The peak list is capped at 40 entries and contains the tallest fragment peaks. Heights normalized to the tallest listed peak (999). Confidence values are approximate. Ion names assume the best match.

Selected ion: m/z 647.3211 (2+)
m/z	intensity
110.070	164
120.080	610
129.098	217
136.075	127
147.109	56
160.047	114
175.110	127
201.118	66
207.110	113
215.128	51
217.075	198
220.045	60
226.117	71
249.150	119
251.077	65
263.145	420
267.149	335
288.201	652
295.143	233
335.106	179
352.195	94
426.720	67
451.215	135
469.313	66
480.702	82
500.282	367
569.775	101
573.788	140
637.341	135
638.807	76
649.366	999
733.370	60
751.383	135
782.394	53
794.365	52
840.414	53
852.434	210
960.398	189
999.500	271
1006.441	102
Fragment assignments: 288.201 = y2 | 500.282 = y4 | 637.341 = y5 | 751.383 = y6 | 852.434 = y7 | 426.720 = y7²⁺ | 999.500 = y8 | 573.788 = y9²⁺ | 295.143 = b2 | 794.365 = b6 | 1006.441 = b8 | 733.370 = y6-H2O | 267.149 = a2 | 638.807 = prec-NH3²⁺ | 110.070 = immonium H | 120.080 = immonium F
Peptide call: FFFTNHPDLR (confidence 0.99)
PTMs: none | Formula: C62H84N16O15 | Precursor mass error: -2.0 ppm | Bonds covered: 7 of 9 | Species: Heligmosomoides polygyrus | Neutral mass: 1292.628 Da | Stretches of unproven order: P7-D8, L9-R10

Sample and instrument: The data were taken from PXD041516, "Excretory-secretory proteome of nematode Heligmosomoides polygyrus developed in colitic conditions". The sample originates from Heligmosomoides polygyrus bakeri. The enzyme used for digestion was trypsin. Acquisition instrument: LTQ Orbitrap Elite.